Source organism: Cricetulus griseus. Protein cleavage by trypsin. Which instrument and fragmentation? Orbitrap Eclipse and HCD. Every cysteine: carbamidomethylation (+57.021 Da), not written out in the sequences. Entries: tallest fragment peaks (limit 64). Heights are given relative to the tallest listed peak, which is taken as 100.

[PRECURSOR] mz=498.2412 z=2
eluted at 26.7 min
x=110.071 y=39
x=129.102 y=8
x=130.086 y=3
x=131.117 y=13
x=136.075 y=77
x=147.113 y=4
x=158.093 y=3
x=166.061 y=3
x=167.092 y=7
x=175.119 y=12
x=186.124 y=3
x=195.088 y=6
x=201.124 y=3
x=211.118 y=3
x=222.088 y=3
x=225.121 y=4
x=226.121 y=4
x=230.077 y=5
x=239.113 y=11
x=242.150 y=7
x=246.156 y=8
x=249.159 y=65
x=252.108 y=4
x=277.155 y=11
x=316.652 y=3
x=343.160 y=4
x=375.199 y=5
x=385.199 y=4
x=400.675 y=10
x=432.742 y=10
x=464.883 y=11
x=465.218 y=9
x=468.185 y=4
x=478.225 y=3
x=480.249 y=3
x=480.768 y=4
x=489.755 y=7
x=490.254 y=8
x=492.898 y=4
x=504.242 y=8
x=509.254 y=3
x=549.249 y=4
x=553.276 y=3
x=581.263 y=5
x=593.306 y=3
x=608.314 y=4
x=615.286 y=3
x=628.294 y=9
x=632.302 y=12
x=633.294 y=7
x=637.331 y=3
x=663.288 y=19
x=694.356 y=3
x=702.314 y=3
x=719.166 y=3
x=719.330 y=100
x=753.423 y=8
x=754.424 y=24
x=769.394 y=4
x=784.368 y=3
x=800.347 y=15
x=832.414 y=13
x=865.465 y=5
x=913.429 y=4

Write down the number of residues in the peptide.
Residues: 8.

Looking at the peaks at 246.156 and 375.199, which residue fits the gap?
Difference 129.043, in line with glutamate (E) (residue mass 129.043).

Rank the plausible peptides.
YLSQEEAR - very high, 99%

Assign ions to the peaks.
136.075,immonium Y
158.093,y1-NH3
175.119,y1
201.124,internal LS
246.156,y2
249.159,a2
277.155,b2
316.652,y5^2+
375.199,y3
504.242,y4
632.302,y5
702.314,y6-NH3
719.330,y6
832.414,y7

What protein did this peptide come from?
NAD(P)H-hydrate epimerase (Naxe, A0A8C2MZF4), residues 53 to 60.